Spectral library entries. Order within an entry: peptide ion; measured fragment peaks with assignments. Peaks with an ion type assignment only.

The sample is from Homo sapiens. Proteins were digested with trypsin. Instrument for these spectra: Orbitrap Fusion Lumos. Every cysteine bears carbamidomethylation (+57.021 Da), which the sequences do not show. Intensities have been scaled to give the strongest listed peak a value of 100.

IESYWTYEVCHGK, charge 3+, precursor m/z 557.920
147.112 [26%] "y1+"
159.091 [97%] "Imm-W"
204.133 [13%] "y2+"
215.139 [88%] "a2+"
243.133 [58%] "b2+"
288.136 [10%] "WT internal"
341.193 [26%] "y3+"
350.151 [11%] "YW internal"
437.182 [9%] "SYW internal"
501.224 [43%] "y4+"
538.232 [10%] "SYWT internal"
581.754 [18%] "y9-NH3++"
590.269 [19%] "y9++"
600.291 [41%] "y5+"
711.325 [21%] "y6-H2O+"
715.313 [14%] "y11++"
729.335 [54%] "y6+"
892.397 [91%] "y7+"
993.449 [100%] "y8+"
1179.525 [44%] "y9+"
Conf.: 0.99

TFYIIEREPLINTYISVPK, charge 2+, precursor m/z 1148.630
216.098 [14%] "NT internal"
221.130 [9%] "a2+"
226.156 [20%] "y2-H2O+"
244.165 [100%] "y2+"
249.122 [11%] "b2+"
412.185 [31%] "b3+"
786.916 [12%] "b13-H2O++"
795.921 [14%] "b13++"
923.493 [10%] "b7+"
1052.532 [22%] "b8+"
1262.685 [22%] "b10+"
1375.760 [33%] "b11+"
1489.808 [15%] "b12+"
Conf.: 0.99

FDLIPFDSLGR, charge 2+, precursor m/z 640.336
120.080 [32%] "Imm-F"
173.127 [13%] "SL-CO internal"
175.119 [13%] "y1+"
183.149 [8%] "IP-CO internal"
201.122 [10%] "SL internal"
211.143 [6%] "IP internal"
235.106 [6%] "a2+"
263.103 [26%] "b2+"
376.186 [31%] "b3+"
432.255 [8%] "y4+"
631.819 [7%] "precursor-NH3++"
791.404 [100%] "y7+"
Conf.: 0.99